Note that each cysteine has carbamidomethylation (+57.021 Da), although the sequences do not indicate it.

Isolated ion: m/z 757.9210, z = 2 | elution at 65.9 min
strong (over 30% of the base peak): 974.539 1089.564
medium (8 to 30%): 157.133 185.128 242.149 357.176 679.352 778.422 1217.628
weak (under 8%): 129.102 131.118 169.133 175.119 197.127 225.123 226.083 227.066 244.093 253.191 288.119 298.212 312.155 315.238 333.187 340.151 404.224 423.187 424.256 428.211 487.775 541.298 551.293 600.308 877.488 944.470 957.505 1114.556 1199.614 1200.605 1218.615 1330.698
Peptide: ALIQDPVVQFASAR [secure]
PTMs: none
Formula: C68H111N19O20
Precursor error: +1.4 ppm
Intensity explained: 93%
Bond coverage: 11 of 13
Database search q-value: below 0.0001
From protein: Glutaminase A (SMACR_02525, A0A8S8ZQD4)
Position in protein: 293-306
Species: Sordaria macrospora
Precursor neutral mass: 1513.827 Da
Cleavage: one end was not made by the enzyme
Fragment annotation: 157.133 [a2]; 169.133 [int PV-CO]; 175.119 [y1]; 185.128 [b2]; 197.127 [int PV]; 242.149 [int IQ]; 244.093 [int QD]; 298.212 [b3]; 312.155 [int DPV]; 333.187 [y3]; 357.176 [int IQD]; 404.224 [y4]; 424.256 [int PVVQ]; 487.775 [y9++]; 541.298 [b5]; 551.293 [y5]; 600.308 [y11-H2O++]; 679.352 [y6]; 778.422 [y7]; 877.488 [y8]; 957.505 [y9-NH3]; 974.539 [y9]; 1089.564 [y10]; 1199.614 [y11-H2O]; 1200.605 [y11-NH3]; 1217.628 [y11]; 1330.698 [y12]

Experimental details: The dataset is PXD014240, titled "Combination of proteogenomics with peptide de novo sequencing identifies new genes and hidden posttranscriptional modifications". Sample from Sordaria macrospora. Sample details: strain: R19027 (wild type); genotype: wild type; genome: PRJNA391581; material: mycelium; time: 7 days; medium: BMM liquid medium; method: trypsin digestion, pH 8. Proteolysis was carried out with trypsin.